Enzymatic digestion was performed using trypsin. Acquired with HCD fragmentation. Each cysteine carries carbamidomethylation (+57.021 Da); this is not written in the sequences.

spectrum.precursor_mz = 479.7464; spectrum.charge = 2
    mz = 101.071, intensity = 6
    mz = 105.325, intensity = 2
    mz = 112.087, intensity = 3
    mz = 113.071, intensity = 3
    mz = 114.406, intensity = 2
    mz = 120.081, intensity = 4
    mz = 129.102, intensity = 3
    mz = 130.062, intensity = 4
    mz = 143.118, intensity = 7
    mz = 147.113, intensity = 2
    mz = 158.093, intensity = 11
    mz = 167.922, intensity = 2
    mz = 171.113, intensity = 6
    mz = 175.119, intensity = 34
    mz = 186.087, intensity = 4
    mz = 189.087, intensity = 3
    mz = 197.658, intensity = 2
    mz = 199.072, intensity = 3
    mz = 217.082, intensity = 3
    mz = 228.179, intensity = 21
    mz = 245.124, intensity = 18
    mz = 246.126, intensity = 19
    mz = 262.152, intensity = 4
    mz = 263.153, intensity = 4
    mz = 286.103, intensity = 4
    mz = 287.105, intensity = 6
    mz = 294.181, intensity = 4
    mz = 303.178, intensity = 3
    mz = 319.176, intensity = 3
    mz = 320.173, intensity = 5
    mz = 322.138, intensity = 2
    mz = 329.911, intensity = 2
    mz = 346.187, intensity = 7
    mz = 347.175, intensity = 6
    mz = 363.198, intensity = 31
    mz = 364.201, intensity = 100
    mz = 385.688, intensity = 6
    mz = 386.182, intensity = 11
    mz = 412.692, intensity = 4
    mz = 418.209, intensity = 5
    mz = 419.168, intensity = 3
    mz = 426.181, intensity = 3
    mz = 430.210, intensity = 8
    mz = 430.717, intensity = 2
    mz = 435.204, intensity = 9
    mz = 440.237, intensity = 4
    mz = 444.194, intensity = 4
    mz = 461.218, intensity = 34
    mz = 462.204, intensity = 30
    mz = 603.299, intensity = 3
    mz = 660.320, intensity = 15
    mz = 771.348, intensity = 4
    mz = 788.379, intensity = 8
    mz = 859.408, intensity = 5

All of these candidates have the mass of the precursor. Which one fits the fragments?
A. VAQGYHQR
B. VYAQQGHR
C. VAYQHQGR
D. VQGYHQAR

A, that is, VAQGYHQR. Count the b and y ions that match: 9 for A, 3 for B, 5 for C and 3 for D.

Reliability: 99%
Peak identities: [(175.119, "y1"), (303.178, "y2"), (440.237, "y3"), (603.299, "y4"), (660.320, "y5"), (788.379, "y6"), (859.408, "y7"), (430.210, "y7 2+"), (171.113, "b2"), (158.093, "y1-NH3"), (771.348, "y6-NH3"), (386.182, "y6-NH3 2+"), (143.118, "a2"), (101.071, "imm Q"), (112.087, "imm R-NH3")]